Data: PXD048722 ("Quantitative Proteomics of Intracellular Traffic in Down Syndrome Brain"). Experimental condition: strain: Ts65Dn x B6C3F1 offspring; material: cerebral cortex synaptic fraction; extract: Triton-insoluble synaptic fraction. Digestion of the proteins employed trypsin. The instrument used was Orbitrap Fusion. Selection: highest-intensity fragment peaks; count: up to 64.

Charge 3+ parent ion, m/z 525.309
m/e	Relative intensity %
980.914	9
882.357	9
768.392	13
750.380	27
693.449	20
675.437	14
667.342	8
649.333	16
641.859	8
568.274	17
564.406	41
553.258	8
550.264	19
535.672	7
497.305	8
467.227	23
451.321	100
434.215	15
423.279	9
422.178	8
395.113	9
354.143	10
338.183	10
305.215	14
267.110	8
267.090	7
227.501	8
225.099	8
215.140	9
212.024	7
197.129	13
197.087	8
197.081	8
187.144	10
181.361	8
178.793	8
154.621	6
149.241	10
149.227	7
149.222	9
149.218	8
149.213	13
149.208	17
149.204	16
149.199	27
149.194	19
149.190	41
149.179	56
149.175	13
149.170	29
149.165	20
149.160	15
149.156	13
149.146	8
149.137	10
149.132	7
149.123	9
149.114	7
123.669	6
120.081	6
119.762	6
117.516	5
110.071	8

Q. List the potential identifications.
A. LSHETVTIELK(tmtpro) (prob. 99%)

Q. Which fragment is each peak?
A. 451.321 y1, 564.406 y2, 693.449 y3, 338.183 b3, 467.227 b4, 568.274 b5, 667.342 b6, 768.392 b7, 675.437 y3-H2O, 550.264 b5-H2O, 649.333 b6-H2O, 750.380 b7-H2O, 354.143 int(SHE), 110.071 imm(H), 305.215 whole tag

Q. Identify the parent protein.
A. Small nuclear ribonucleoprotein Sm D1 (Snrpd1, P62315), residues 10 to 20.